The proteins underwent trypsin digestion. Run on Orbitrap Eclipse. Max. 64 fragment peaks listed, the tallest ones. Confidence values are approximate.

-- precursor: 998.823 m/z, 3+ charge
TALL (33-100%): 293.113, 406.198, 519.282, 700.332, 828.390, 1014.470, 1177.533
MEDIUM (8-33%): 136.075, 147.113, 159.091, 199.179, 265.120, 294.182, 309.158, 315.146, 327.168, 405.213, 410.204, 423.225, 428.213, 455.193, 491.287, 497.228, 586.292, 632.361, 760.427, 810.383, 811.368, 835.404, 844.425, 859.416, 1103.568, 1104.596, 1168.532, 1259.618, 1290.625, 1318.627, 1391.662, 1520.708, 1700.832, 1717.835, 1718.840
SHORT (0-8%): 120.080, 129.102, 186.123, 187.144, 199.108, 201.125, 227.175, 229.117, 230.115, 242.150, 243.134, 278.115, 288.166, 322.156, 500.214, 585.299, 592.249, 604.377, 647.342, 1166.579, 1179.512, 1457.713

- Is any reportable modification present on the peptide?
  Nope.

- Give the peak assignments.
  120.08 is imm. F; 129.10 is y1-H2O; 136.08 is imm. Y; 147.11 is y1; 159.09 is imm. W; 199.11 is int. PT; 199.18 is int. LI-CO; 227.18 is int. LI; 230.12 is int. TQ; 242.15 is int. IQ; 243.13 is int. EL; 265.12 is a2; 278.12 is int. NY; 293.11 is b2; 294.18 is y2; 309.16 is int. PTQ-H2O; 315.15 is int. WQ; 327.17 is int. PTQ; 405.21 is y3-H2O; 406.20 is b3; 423.23 is y3; 428.21 is int. PTQT; 491.29 is a4; 519.28 is b4; 586.29 is y4; 592.25 is int. YWQN; 632.36 is b5; 700.33 is y5; 760.43 is b6; 810.38 is y6-H2O; 811.37 is y6-NH3; 828.39 is y6; 859.42 is y13++; 1014.47 is y7; 1103.57 is b10; 1177.53 is y8; 1259.62 is b12-H2O; 1290.63 is y9; 1391.66 is y10; 1717.84 is y13; 1718.84 is y13 13C

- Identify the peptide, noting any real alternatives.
  YELIIQGTNASSPTQTLYWQNYEFK
Posterior probability: 99%

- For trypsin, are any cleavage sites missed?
  It has none.

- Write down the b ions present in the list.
  b2, b3, b4, b5, b6 and b10.

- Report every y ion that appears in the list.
  y1, y2, y3, y4, y5, y6, y7, y8, y9, y10 and y13.

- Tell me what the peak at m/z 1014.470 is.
  It is y7 at m/z 1014.470: the last 7 residues (WQNYEFK), charge 1+.